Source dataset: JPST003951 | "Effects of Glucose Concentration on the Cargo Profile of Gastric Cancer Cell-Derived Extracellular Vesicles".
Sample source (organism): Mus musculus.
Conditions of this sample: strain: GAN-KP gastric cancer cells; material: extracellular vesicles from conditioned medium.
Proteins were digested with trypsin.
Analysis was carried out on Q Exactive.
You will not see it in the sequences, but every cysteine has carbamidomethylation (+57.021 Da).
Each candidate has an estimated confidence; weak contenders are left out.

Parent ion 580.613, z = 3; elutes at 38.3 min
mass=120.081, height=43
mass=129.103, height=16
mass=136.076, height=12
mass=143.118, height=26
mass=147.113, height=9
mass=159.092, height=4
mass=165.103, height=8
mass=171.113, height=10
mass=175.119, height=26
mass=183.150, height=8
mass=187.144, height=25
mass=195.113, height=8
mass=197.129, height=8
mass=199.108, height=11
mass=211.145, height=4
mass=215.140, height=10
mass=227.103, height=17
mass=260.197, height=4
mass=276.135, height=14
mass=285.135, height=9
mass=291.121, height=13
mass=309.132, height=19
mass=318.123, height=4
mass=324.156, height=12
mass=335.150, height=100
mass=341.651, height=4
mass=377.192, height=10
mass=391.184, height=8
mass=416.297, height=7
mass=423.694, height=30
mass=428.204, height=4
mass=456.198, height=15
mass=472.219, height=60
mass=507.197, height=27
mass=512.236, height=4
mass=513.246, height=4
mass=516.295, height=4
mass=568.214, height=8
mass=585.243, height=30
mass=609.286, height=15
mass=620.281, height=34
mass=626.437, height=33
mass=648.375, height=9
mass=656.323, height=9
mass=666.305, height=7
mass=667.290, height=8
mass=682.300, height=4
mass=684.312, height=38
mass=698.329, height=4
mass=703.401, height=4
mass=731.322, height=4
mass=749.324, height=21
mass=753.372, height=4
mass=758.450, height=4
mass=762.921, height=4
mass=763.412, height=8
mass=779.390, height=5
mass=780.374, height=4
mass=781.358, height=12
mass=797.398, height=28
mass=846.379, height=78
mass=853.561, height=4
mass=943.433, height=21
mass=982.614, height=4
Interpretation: GNHFEVLPPELGDCR (confident, 99%)
Share of listed intensity explained: 76% | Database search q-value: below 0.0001 | Taxon: Mus musculus | Order not fixed by the main ion series: G1-H3, G12-D13
Peak assignments:
mass=120.081, height=43 [imm F]
mass=129.103, height=16 [none]
mass=136.076, height=12 [none]
mass=143.118, height=26 [LG-CO internal]
mass=147.113, height=9 [none]
mass=159.092, height=4 [none]
mass=165.103, height=8 [none]
mass=171.113, height=10 [LG internal]
mass=175.119, height=26 [y1]
mass=183.150, height=8 [LP-CO internal]
mass=187.144, height=25 [none]
mass=195.113, height=8 [PP internal]
mass=197.129, height=8 [none]
mass=199.108, height=11 [PE-CO internal]
mass=211.145, height=4 [LP internal]
mass=215.140, height=10 [none]
mass=227.103, height=17 [PE internal]
mass=260.197, height=4 [none]
mass=276.135, height=14 [none]
mass=285.135, height=9 [HF internal]
mass=291.121, height=13 [b3-H2O]
mass=309.132, height=19 [b3]
mass=318.123, height=4 [y2-NH3]
mass=324.156, height=12 [PPE internal]
mass=335.150, height=100 [y2]
mass=341.651, height=4 [none]
mass=377.192, height=10 [none]
mass=391.184, height=8 [none]
mass=416.297, height=7 [none]
mass=423.694, height=30 [y7++]
mass=428.204, height=4 [a4]
mass=456.198, height=15 [b4]
mass=472.219, height=60 [y8++]
mass=507.197, height=27 [y4]
mass=512.236, height=4 [PELGD internal]
mass=513.246, height=4 [HFEV internal]
mass=516.295, height=4 [none]
mass=568.214, height=8 [b5-NH3]
mass=585.243, height=30 [b5]
mass=609.286, height=15 [PPELGD internal]
mass=620.281, height=34 [y5]
mass=626.437, height=33 [none]
mass=648.375, height=9 [none]
mass=656.323, height=9 [none]
mass=666.305, height=7 [b6-H2O]
mass=667.290, height=8 [b6-NH3]
mass=682.300, height=4 [none]
mass=684.312, height=38 [b6]
mass=698.329, height=4 [none]
mass=703.401, height=4 [none]
mass=731.322, height=4 [y6-H2O]
mass=749.324, height=21 [y6]
mass=753.372, height=4 [none]
mass=758.450, height=4 [none]
mass=762.921, height=4 [none]
mass=763.412, height=8 [none]
mass=779.390, height=5 [b7-H2O]
mass=780.374, height=4 [b7-NH3]
mass=781.358, height=12 [none]
mass=797.398, height=28 [b7]
mass=846.379, height=78 [y7]
mass=853.561, height=4 [none]
mass=943.433, height=21 [y8]
mass=982.614, height=4 [none]